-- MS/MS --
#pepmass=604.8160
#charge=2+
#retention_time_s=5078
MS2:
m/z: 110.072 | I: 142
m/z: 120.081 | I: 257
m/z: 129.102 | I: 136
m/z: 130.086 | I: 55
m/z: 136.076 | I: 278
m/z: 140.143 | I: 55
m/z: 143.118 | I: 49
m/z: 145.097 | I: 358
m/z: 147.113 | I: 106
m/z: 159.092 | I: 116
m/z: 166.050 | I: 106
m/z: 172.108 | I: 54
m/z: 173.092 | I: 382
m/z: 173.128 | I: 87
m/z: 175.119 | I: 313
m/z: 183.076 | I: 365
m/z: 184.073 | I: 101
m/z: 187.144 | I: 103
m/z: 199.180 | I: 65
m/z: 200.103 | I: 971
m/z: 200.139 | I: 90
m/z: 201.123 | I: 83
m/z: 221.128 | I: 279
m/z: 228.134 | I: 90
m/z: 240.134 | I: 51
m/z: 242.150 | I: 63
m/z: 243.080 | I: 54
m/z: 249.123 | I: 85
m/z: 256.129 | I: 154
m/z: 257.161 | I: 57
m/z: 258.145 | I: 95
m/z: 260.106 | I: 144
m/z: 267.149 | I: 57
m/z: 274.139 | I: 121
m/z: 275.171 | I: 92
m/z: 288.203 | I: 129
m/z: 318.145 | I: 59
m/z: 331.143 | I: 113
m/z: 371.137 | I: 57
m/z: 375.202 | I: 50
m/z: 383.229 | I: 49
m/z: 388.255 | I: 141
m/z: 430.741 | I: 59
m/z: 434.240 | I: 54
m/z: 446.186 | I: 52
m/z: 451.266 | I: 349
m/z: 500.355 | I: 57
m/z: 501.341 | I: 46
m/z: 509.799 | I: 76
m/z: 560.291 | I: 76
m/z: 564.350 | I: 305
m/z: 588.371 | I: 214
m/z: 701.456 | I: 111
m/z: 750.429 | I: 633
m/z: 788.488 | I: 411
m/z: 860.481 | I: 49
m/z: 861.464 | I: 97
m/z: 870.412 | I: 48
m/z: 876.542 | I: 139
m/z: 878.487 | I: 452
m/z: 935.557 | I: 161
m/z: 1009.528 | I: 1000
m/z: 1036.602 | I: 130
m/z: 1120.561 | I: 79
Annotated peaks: 175.12 [y1], 288.20 [y2], 451.27 [y3], 564.35 [y4], 750.43 [y5], 878.49 [y6], 1009.53 [y7], 200.10 [b2], 331.14 [b3], 434.24 [y3-17], 861.46 [y6-17], 1120.56 [y8-17], 183.08 [b2-17], 172.11 [a2], 260.11 [internal QM], 446.19 [internal MQW], 136.08 [imm Y], 159.09 [imm W]
Proposed peptide: AQMQWIYLR
Confidence in the match: almost certain
Chemical formula: C56H85N15O13S
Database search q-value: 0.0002
Taxon: Phaffia rhodozyma
Precursor neutral mass: 1207.617 Da

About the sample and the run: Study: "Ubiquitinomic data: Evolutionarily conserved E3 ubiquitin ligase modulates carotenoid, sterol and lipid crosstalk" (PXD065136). Source organism: Phaffia rhodozyma. Conditions of this sample: strain: CBS 6938; genotype: wild type; material: cells; time: 12 h culture; extract: K-ε-GG ubiquitin remnant peptide enrichment. Enzymatic digestion was performed using trypsin. Fragment spectra were generated by HCD and measured on Q Exactive HF-X.